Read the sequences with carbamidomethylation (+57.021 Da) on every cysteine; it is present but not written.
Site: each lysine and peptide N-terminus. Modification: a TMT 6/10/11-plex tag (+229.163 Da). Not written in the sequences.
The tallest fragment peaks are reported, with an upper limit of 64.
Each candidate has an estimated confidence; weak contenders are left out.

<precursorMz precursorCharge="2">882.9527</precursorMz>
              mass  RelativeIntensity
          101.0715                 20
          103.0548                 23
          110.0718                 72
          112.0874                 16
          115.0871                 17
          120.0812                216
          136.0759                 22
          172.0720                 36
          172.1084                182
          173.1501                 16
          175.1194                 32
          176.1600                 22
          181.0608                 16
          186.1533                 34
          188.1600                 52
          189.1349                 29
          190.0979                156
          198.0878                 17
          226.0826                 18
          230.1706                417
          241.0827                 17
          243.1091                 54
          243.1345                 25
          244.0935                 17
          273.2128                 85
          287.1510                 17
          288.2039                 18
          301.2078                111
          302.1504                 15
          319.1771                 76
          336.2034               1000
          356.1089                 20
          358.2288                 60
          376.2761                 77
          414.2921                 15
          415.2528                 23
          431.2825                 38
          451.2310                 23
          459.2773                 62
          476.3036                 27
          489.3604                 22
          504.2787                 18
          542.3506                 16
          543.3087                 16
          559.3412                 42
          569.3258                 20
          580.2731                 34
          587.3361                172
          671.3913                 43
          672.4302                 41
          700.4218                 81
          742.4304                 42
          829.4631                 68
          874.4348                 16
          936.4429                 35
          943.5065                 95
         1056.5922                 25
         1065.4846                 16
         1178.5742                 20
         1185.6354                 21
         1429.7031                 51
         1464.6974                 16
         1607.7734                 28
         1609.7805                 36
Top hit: unidentified

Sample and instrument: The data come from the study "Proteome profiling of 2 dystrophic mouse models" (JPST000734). The biological source of the sample is Mus musculus. Sample conditions: strain: C57BL/6 background; material: tibialis anterior muscle; health: mixed: healthy and Duchenne muscular dystrophy models; time: 16 weeks of age; multiplexed genotypes: wild type, mdx, mdx52 (3 mice each); fraction: IEF fraction 45. Digestion protease: trypsin. Instrument: Q Exactive; fragmentation: HCD.